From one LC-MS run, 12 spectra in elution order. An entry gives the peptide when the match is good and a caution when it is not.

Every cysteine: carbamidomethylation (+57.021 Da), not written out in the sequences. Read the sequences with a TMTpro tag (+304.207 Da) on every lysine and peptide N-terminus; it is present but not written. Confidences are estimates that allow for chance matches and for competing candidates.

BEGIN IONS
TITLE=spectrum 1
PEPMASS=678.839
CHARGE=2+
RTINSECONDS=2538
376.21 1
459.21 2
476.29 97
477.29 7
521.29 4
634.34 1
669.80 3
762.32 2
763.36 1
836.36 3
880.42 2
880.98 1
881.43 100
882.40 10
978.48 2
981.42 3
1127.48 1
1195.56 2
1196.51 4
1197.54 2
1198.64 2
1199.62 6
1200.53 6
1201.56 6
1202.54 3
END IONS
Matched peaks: 476.29 is y4 | 836.36 is y8 | 521.29 is b2 +TD | 881.43 is b6 | 978.48 is b7 +P | 459.21 is y4-NH3 | 669.80 is prec-H2O++ | 477.29 is y4 isotope | 882.40 is b6 isotope
Possible peptides:
* TDTSGDPGFR (prob. 90%)
PTMs: only the fixed ones
Order not shown by the fragments: T1-D2, T3-D6, G8-R10

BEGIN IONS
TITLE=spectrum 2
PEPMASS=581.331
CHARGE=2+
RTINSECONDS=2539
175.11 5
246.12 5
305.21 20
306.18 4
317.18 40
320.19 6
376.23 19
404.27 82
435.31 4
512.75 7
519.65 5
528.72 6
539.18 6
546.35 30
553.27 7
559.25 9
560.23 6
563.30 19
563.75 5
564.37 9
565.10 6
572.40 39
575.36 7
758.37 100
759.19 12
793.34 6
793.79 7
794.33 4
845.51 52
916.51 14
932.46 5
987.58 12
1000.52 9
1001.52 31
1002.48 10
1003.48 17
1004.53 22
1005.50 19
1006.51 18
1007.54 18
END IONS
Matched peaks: 175.11 is y1 +R | 246.12 is y2 +A | 317.18 is y3 +A | 758.37 is y8 | 404.27 is b1 +V | 845.51 is b6 | 916.51 is b7 +A | 987.58 is b8 +A | 376.23 is a1 | 572.40 is prec-H2O++ | 759.19 is y8 isotope
Possible peptides:
* VPTGADAAR (prob. 99%)
PTMs: only the fixed ones
Order not shown by the fragments: P2-D6

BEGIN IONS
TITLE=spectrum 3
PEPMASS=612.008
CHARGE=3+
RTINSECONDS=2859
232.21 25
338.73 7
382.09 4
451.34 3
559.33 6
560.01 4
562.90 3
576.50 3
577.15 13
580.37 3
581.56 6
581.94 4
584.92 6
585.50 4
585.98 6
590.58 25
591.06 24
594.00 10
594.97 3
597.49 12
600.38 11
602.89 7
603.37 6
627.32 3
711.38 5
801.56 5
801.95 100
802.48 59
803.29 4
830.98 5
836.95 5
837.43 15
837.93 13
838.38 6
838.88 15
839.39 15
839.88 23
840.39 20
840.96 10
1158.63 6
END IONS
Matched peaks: 232.21 is y2 +GR | 1158.63 is y11 | 338.73 is b4++ | 801.95 is b13++ | 559.33 is y5-NH3
Possible peptides:
* TGGRPLGLTTQTDGR (prob. 60%)

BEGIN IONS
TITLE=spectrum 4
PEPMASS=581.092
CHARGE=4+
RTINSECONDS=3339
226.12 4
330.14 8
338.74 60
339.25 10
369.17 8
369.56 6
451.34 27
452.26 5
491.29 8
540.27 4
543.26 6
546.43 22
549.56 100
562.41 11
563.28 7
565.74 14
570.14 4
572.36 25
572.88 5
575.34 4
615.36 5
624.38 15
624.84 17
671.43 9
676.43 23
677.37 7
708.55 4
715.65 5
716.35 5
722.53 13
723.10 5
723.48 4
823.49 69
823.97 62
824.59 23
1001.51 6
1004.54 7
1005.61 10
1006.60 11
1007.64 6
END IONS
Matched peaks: 451.34 is y1 +K | 226.12 is y1++ | 676.43 is y3 +PQ | 338.74 is y3++ | 369.17 is b1++ +K | 708.55 is b6++ | 823.49 is b8++ +TE | 549.56 is b8+++ | 624.38 is b10+++ +PQ | 562.41 is y2-NH3 | 452.26 is y1 isotope | 677.37 is y3 isotope
Possible peptides:
* KRPDYFTEPQK (prob. 90%)
PTMs: only the fixed ones
Order not shown by the fragments: R2-F6, T7-E8, P9-Q10

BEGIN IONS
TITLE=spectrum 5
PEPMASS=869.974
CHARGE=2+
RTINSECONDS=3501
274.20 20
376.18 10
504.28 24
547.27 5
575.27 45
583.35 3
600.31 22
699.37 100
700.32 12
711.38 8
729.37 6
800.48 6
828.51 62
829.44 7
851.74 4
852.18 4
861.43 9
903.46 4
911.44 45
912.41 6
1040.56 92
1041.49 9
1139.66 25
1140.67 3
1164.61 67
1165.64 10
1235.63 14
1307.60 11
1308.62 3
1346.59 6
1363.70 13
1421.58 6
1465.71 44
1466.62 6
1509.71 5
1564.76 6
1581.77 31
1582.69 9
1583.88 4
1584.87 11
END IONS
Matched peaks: 274.20 is y2 +VR | 600.31 is y5 +PND | 699.37 is y6 +V | 911.44 is y8 +PD | 1164.61 is y11 +PGV | 1235.63 is y12 +A | 1363.70 is y13 +Q | 376.18 is b1 +A | 504.28 is b2 +Q | 575.27 is b3 +A | 729.37 is b5 +PG | 828.51 is b6 +V | 1040.56 is b8 +PD | 1139.66 is b9 +V | 1465.71 is b12 +PND | 1564.76 is b13 +V | 1346.59 is y13-NH3 | 711.38 is b5-H2O | 547.27 is a3 | 800.48 is a6 | 700.32 is y6 isotope | 829.44 is b6 isotope | 912.41 is y8 isotope | 1041.49 is b8 isotope | 1140.67 is b9 isotope | 1165.64 is y11 isotope | 1466.62 is b12 isotope
Possible peptides:
* AQAPGVPDVPNDVR (prob. 99%)
PTMs: only the fixed ones
Order not shown by the fragments: P4-G5, P7-D8, P10-D12

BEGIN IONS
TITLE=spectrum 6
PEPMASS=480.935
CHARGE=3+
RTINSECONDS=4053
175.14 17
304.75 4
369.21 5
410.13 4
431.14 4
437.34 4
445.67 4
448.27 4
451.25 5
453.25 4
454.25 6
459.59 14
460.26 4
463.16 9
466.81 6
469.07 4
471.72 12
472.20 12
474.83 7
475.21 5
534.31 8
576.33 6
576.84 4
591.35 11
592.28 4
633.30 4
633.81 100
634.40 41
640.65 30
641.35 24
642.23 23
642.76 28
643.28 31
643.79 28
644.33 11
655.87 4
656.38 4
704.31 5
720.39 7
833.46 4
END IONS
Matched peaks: 175.14 is y1 +R | 437.34 is y3 +FD | 534.31 is y4 +P | 591.35 is y5 +G | 704.31 is y6 +L | 833.46 is y7 +E | 304.75 is b2++ +FR | 369.21 is b3++ +E | 454.25 is b5++ +LG | 576.33 is b7++ +PF | 633.81 is b8++ +D | 720.39 is b3-NH3 | 592.28 is y5 isotope
Possible peptides:
* FRELGPFDR (prob. 99%)
PTMs: only the fixed ones
Order not shown by the fragments: F1-R2

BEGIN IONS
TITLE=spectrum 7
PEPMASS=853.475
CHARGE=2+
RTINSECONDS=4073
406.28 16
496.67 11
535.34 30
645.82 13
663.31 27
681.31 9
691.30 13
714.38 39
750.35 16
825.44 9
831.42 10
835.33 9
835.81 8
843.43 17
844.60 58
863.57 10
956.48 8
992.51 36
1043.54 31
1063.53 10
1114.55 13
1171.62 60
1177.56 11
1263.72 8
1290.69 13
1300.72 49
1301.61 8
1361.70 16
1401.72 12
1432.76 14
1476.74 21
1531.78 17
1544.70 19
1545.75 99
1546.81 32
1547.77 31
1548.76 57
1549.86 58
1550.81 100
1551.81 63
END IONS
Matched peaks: 714.38 is y7 | 843.43 is y8 +E | 956.48 is y9 +L | 1043.54 is y10 +S | 1114.55 is y11 +A | 1171.62 is y12 +G | 1300.72 is y13 +E | 406.28 is b1 +T | 535.34 is b2 +E | 663.31 is b4 +GA | 750.35 is b5 +S | 863.57 is b6 +L | 992.51 is b7 +E | 1063.53 is b8 +A | 1177.56 is b9 +N | 1290.69 is b10 +L | 1361.70 is b11 +A | 1432.76 is b12 +A | 1531.78 is b13 +V | 825.44 is y8-H2O | 844.60 is prec-H2O++ | 1301.61 is y13 isotope
Possible peptides:
* TEGASLEANLAAVR (prob. 99%)
PTMs: only the fixed ones
Order not shown by the fragments: none

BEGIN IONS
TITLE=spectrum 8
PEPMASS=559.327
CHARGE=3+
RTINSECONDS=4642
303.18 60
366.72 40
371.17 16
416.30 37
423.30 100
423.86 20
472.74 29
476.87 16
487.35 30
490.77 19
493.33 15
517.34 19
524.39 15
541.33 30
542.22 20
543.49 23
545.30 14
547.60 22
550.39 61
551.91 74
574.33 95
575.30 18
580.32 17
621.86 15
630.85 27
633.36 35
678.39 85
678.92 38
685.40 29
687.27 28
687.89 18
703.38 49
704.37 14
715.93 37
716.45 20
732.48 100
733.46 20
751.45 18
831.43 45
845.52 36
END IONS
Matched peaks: 303.18 is y3 +GAR | 416.30 is y4 +L | 517.34 is y5 +T | 574.33 is y6 +G | 703.38 is y7 +E | 831.43 is y8 +Q | 472.74 is y9++ +L | 633.36 is b4 | 732.48 is b5 +V | 845.52 is b6 +L | 551.91 is b8++ +QE | 580.32 is b9++ +G | 630.85 is b10++ +T | 687.27 is b11++ +L | 715.93 is b12++ +G | 751.45 is b13++ +A | 685.40 is y7-H2O | 621.86 is b10-H2O++ | 678.39 is b11-H2O++ | 487.35 is b7++ or b2-H2O | 575.30 is y6 isotope | 704.37 is y7 isotope | 733.46 is b5 isotope
Possible peptides:
* SLGAVLQEGTLGAR (prob. 99%)
PTMs: only the fixed ones
Order not shown by the fragments: S1-A4

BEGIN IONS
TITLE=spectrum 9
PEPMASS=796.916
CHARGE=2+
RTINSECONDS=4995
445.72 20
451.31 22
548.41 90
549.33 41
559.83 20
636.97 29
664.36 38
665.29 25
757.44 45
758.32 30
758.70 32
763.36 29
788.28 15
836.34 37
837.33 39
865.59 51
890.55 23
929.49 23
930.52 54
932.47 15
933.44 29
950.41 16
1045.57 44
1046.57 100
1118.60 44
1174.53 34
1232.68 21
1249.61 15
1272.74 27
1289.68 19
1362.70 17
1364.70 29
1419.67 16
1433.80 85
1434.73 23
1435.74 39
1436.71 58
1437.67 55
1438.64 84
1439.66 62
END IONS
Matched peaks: 757.44 is y6 | 929.49 is y8 +GD | 664.36 is b3 +DED | 836.34 is b5 +GD
Possible peptides:
* DEDGDIWLLGR (prob. 90%)
PTMs: only the fixed ones
Order not shown by the fragments: D1-D3, G4-D5, I6-R11

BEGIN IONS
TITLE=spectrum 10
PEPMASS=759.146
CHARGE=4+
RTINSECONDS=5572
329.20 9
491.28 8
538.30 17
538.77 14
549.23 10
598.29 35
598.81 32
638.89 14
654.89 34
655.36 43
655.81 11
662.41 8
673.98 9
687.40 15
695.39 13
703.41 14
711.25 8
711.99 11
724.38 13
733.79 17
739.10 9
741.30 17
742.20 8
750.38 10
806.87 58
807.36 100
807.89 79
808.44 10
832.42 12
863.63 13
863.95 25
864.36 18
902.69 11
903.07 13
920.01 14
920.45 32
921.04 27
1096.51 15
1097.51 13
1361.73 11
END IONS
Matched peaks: 329.20 is y3 +PGR | 807.36 is y15++ | 538.30 is y15+++ | 863.95 is y16++ +L | 920.45 is y17++ +L | 662.41 is b3 +LED | 491.28 is b6++ +FGD | 1096.51 is b7 +D | 598.29 is b8++ +V | 654.89 is b9++ +L | 864.36 is b21+++ | 902.69 is b22+++ +D | 1097.51 is b7 isotope
Possible peptides:
* LEDFGDDVLLPGLVDTHVHVNDPGR (prob. 90%)
PTMs: only the fixed ones
Order not shown by the fragments: L1-D3, F4-D6, P11-N21, P23-R25

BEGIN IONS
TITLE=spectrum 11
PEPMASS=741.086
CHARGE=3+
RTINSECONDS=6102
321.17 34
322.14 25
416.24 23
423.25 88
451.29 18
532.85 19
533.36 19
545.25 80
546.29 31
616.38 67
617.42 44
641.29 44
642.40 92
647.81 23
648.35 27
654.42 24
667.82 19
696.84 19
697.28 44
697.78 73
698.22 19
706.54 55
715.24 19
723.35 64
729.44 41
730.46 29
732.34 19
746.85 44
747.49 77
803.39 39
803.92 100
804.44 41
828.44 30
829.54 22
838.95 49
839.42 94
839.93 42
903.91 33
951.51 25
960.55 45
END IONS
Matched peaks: 416.24 is y3 +IQR | 545.25 is y4 +E | 616.38 is y5 +A | 729.44 is y6 +L | 828.44 is y7 +V | 654.42 is b3 +FTT | 951.51 is b6 +PTV | 532.85 is b7++ +I | 647.81 is b9++ +DD | 697.78 is b10++ +V | 746.85 is b11++ +V | 803.92 is b12++ +L | 839.42 is b13++ +A | 903.91 is b14++ +E | 546.29 is y4 isotope
Possible peptides:
* FTTPTVIDDVVLAEIQR (prob. 90%)
PTMs: only the fixed ones
Order not shown by the fragments: F1-T3, P4-V6, I15-R17

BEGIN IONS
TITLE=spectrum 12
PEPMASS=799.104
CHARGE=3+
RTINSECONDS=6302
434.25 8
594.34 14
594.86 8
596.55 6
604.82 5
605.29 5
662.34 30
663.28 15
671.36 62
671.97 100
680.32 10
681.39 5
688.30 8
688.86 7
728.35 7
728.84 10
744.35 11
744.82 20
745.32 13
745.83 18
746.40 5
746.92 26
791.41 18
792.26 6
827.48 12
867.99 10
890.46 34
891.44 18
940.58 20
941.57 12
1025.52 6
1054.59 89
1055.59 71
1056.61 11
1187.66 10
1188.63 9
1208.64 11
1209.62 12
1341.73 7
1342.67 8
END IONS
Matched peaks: 662.34 is y6 | 791.41 is y7 +E | 890.46 is y8 +V | 1187.66 is y11 +PSL | 594.34 is y11++ | 1341.73 is y13 +PG | 671.36 is y13++ | 728.84 is y14++ +N | 680.32 is b3 +LDF | 827.48 is b4 +F | 940.58 is b5 +L | 1054.59 is b6 +N | 1208.64 is b8 +PG | 604.82 is b8++ | 1025.52 is b16++ | 744.35 is b11-H2O++ | 663.28 is y6 isotope | 681.39 is b3 isotope | 792.26 is y7 isotope | 891.44 is y8 isotope | 941.57 is b5 isotope | 1055.59 is b6 isotope | 1188.63 is y11 isotope
Possible peptides:
* LDFFLNPGPSLVEPAFATR (prob. 90%)
PTMs: only the fixed ones
Order not shown by the fragments: L1-F3, P7-G8, P9-L11, P14-F16, A17-R19

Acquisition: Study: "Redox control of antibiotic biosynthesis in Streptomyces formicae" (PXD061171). Species of origin: Streptomyces formicae. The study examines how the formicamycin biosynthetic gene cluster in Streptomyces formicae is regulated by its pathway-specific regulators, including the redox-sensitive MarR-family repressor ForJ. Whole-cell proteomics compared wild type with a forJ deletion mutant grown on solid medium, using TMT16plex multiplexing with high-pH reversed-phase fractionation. Conditions of this sample: material: whole-cell biomass; medium: SFM agar; time: 5 days growth. The proteins had been digested by trypsin. Fragmentation by CID; spectra measured on Orbitrap Eclipse. Fragments were measured at unit resolution, so match them within 0.5 m/z.